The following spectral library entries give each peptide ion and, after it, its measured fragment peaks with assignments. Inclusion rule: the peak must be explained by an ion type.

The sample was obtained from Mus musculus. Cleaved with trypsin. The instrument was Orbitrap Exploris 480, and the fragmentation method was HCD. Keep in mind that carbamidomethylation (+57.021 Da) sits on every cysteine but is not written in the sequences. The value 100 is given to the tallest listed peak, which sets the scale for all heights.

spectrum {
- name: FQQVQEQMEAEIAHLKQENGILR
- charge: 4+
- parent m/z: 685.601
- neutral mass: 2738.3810
质荷比 | 相对强度 (%) | 归属
---: | ---: | ---:
110.071 | 24 | imm(H)
120.081 | 100 | imm(F)
158.092 | 7 | y1-NH3
175.119 | 16 | y1
200.139 | 11 | internal QV-CO
201.087 | 8 | internal EA
228.134 | 13 | internal QV
240.097 | 12 | internal QE-H2O
251.150 | 7 | internal HL
258.108 | 12 | internal QE
259.108 | 9 | b2-NH3
276.134 | 30 | b2
404.192 | 22 | b3
503.262 | 14 | b4
572.349 | 9 | y5
604.350 | 18 | y10++
631.326 | 7 | b5
639.867 | 15 | y11++
696.409 | 15 | y12++
701.396 | 11 | y6
760.362 | 6 | b6
760.931 | 14 | y13++
796.449 | 34 | y14++
829.453 | 22 | y7
851.964 | 11 | y15-H2O++
860.971 | 30 | y15++
888.424 | 6 | b7
926.491 | 28 | y16++
957.547 | 33 | y8
982.009 | 11 | y17-NH3++
990.520 | 7 | y17++
1055.045 | 10 | y18++
1070.635 | 24 | y9
1110.567 | 7 | y19-NH3++
1207.690 | 15 | y10
1278.728 | 12 | y11
}
Confidence in the match: secure

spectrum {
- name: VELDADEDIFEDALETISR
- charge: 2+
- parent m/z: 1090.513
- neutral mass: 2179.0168
质荷比 | 相对强度 (%) | 归属
---: | ---: | ---:
120.081 | 60 | imm(F)
175.119 | 41 | y1
201.124 | 38 | a2
229.118 | 80 | b2
316.112 | 24 | internal ADE
415.184 | 27 | internal LDAD
476.284 | 30 | y4
789.451 | 36 | y7
904.486 | 30 | y8
1033.518 | 39 | y9
1180.583 | 100 | y10
1293.658 | 30 | y11
1408.698 | 34 | y12
}
Confidence in the match: secure

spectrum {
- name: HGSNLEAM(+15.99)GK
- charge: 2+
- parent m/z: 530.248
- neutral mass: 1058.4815
质荷比 | 相对强度 (%) | 归属
---: | ---: | ---:
110.071 | 100 | imm(H)
129.102 | 19 | y1-H2O
130.086 | 7 | y1-NH3
147.113 | 9 | y1
167.093 | 8 | a2
186.123 | 7 | y2-H2O
195.088 | 31 | b2
204.134 | 22 | y2
215.139 | 6 | internal LE-CO
243.134 | 2 | internal LE
282.119 | 4 | b3
287.171 | 9 | y3-CH4SO
319.648 | 4 | b6++
351.170 | 9 | y3
355.166 | 3 | b7++
358.208 | 9 | y4-CH4SO
372.185 | 2 | internal GSNL
396.160 | 6 | b4
422.206 | 9 | y4
481.251 | 5 | a5
487.248 | 4 | y5-CH4SO
498.249 | 59 | p-CH4SO++
509.247 | 12 | b5
521.243 | 7 | p-H2O++
551.251 | 4 | y5
610.292 | 3 | a6
620.275 | 4 | b6-H2O
621.264 | 2 | b6-NH3
638.288 | 16 | b6
664.330 | 3 | y6
681.329 | 3 | a7
691.315 | 3 | b7-H2O
692.303 | 2 | b7-NH3
709.324 | 14 | b7
714.376 | 3 | y7-CH4SO
792.367 | 5 | b8-CH4SO
801.408 | 9 | y8-CH4SO
849.389 | 3 | b9-CH4SO
856.359 | 3 | b8
858.430 | 26 | y9-CH4SO
865.401 | 5 | y8
922.429 | 15 | y9
}
Confidence in the match: secure

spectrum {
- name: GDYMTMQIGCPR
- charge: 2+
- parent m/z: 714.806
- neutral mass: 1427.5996
质荷比 | 相对强度 (%) | 归属
---: | ---: | ---:
136.076 | 100 | imm(Y)
175.119 | 28 | y1
255.144 | 9 | y2-NH3
272.172 | 15 | y2
336.119 | 18 | b3
432.204 | 7 | y3
489.224 | 40 | y4
602.308 | 23 | y5
730.365 | 31 | y6
861.406 | 32 | y7
962.453 | 49 | y8
1093.493 | 15 | y9
}
Confidence in the match: secure

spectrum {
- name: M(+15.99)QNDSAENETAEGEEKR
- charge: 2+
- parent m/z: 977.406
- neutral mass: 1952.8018
质荷比 | 相对强度 (%) | 归属
---: | ---: | ---:
175.119 | 83 | y1
212.104 | 26 | b2-CH4SO
259.076 | 19 | b2-NH3
276.101 | 66 | b2
303.214 | 48 | y2
390.143 | 34 | b3
432.257 | 38 | y3
441.173 | 17 | b4-CH4SO
505.171 | 46 | b4
601.294 | 16 | y5-NH3
618.323 | 98 | y5
747.363 | 61 | y6
839.868 | 24 | y15++
919.448 | 100 | y8
945.410 | 88 | p-CH4SO++
968.404 | 19 | p-H2O++
968.905 | 38 | p-NH3++
1048.493 | 56 | y9
1145.516 | 19 | y10-NH3
1162.533 | 98 | y10
1273.567 | 16 | y11-H2O
1291.583 | 79 | y11
1362.602 | 63 | y12
1449.647 | 69 | y13
1564.673 | 38 | y14
}
Confidence in the match: secure